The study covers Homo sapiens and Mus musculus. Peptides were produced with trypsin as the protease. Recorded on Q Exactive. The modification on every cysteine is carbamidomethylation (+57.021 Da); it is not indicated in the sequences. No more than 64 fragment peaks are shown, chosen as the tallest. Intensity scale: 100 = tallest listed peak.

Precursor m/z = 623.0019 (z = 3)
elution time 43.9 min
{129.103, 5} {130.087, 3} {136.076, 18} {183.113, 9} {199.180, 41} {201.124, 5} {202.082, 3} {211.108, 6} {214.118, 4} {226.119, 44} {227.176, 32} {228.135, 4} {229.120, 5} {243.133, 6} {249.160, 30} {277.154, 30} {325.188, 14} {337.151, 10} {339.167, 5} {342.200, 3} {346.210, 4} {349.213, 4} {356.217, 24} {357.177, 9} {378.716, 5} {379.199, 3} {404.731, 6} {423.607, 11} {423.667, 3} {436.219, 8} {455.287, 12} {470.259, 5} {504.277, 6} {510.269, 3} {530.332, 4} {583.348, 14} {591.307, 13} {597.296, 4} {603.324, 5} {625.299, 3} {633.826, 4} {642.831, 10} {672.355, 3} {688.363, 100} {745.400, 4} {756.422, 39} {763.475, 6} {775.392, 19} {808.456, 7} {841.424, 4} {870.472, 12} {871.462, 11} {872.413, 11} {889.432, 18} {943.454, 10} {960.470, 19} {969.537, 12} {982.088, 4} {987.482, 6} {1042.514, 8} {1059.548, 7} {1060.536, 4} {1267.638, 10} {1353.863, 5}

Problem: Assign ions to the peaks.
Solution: y3 +AQK = 346.210, y5 +SA = 504.277, y6 +S = 591.307, y7 +P = 688.363, y8 +S = 775.392, y9 +N = 889.432, y10 +A = 960.470, y11 +V = 1059.548, y13^2 +PQ = 642.831, b2 +LL = 227.176, b3 +E = 356.217, b4 +V = 455.287, b5 +Q = 583.348, b7 +PQ = 808.456, y1-H2O = 129.103, y1-NH3 = 130.087, y8-H2O^2 = 379.199, y9-NH3 = 872.413, y9-H2O^2 = 436.219, y10-NH3 = 943.454, y11-NH3 = 1042.514, y13-NH3 = 1267.638, y13-H2O^2 = 633.826, a2 = 199.180, int EV-CO = 201.124, int NS = 202.082, int EV-H2O = 211.108, int QP = 226.119, int VQ = 228.135, int EV = 229.120, int LE = 243.133, int VQP = 325.188, int EVQ-H2O = 339.167, int LEV = 342.200, int EVQ = 357.177, int LEVQ = 470.259, int PQVAN = 510.269, int PQVANS = 597.296

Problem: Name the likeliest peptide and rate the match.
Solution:
1) LLEVQPQVANSPSSAAQK (firm)